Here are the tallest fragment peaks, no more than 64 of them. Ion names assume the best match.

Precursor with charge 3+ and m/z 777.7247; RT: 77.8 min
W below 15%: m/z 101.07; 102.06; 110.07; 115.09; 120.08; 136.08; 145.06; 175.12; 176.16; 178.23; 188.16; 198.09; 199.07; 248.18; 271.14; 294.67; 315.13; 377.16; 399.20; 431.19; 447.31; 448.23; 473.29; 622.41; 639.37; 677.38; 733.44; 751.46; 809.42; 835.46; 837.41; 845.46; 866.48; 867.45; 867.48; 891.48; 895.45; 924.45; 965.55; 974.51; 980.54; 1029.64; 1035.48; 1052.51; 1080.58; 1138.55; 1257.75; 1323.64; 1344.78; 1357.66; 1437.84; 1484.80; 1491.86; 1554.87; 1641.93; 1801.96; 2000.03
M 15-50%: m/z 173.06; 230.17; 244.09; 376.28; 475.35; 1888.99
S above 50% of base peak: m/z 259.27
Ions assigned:
175.12 → y1
974.51 → y8
1323.64 → y11
294.67 → b3²⁺
895.45 → b6
448.23 → b6²⁺
1357.66 → b10
867.45 → a6
102.06 → imm. E
120.08 → imm. F
136.08 → imm. Y
230.17 → tag ion
Peptide candidates:
1) (+229.16)-RSDGSYISFDENAC(+57.02)VIIR | 90%
Formula: C97[13C]4H160N27[15N]O33S; Monoisotopic mass: 2330.1528 Da; Precursor mass error: -0.2 ppm; Bonds covered: 5 of 17; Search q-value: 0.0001; Protein match: Large ribosomal subunit protein uL14 (rplN, P12875); Organism: Bacillus subtilis; Order not shown by the fragments: R1-D3, G4-Y6, S8-D10, E11-I17

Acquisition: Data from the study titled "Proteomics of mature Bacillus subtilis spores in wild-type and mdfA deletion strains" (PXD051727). The sample material stems from Bacillus subtilis PY79. Sample details: strain: PY79; material: mature spores; extract: high pH reversed-phase peptide fraction; fraction: 3. Digestion enzyme: trypsin. MS instrument: Orbitrap Fusion.